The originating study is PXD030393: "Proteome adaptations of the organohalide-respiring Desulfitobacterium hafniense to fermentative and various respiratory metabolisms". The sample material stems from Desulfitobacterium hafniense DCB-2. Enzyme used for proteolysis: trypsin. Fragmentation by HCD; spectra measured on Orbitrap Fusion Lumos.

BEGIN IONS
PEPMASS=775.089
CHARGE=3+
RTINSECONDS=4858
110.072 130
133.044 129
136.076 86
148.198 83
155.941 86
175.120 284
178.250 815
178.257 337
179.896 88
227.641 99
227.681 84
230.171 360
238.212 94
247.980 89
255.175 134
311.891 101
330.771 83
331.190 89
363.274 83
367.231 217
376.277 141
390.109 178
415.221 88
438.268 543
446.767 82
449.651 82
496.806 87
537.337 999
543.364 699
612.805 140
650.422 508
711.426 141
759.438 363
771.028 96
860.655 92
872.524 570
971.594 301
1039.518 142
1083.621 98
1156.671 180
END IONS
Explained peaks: 175.120 -> y1 +R, 543.364 -> y5, 759.438 -> y7 +TD, 872.524 -> y8 +L, 971.594 -> y9 +V, 1156.671 -> y11 +GQ, 367.231 -> b1 +(+229.16)-H, 438.268 -> b2 +A, 537.337 -> b3 +V, 650.422 -> b4 +I, 1039.518 -> b7 +C(+57.02)ND, 612.805 -> b9^2 +QG, 390.109 -> int. C(+57.02)ND, 110.072 -> imm(H), 133.044 -> imm(C(cam)), 230.171 -> tag ion
Assignment: (+229.16)-HAVIC(+57.02)NDQGQVLTDGVVIR
Posterior probability: 0.99
Modified residues: a TMT 6/10/11-plex tag on the N-terminus and carbamidomethylation on C5
Molecular formula: C96[13C]4H168N29[15N]O31S
Theoretical neutral mass: 2322.2317 Da
Backbone bonds with an ion: 12 of 18
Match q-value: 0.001
Source protein: Glycine cleavage T protein (Aminomethyl transferase) (Dhaf_0320, B8G0W8)
Residues: 103-121
Organism: Desulfitobacterium hafniense
Order not shown by the fragments: C5-D7, T13-D14, G15-I18